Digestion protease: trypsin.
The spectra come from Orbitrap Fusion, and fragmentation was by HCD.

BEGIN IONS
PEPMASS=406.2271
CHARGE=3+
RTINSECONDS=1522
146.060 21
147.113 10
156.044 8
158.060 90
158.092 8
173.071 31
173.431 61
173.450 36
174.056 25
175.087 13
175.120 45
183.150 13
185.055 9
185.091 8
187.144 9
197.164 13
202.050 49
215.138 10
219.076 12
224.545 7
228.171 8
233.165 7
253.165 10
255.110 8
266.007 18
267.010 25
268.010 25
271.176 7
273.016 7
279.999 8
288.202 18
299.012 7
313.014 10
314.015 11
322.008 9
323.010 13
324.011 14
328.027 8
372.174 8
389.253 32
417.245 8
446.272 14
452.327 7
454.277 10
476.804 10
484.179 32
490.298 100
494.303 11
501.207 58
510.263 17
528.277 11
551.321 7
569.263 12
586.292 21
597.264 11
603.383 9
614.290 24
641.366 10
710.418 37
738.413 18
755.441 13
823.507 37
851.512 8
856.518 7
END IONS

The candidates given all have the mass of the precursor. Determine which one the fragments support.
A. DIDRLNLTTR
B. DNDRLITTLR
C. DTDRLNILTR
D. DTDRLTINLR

The answer is B, DNDRLITTLR.

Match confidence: 99%
Marked peaks: y1-NH3 at 158.092, y1 at 175.120, y2-NH3 at 271.176, y2 at 288.202, y3 at 389.253, b4-NH3 at 484.179, y4 at 490.298, y8++ at 494.303, b4 at 501.207, y9++ at 551.321, a5 at 586.292, b5-NH3 at 597.264, y5 at 603.383, b5 at 614.290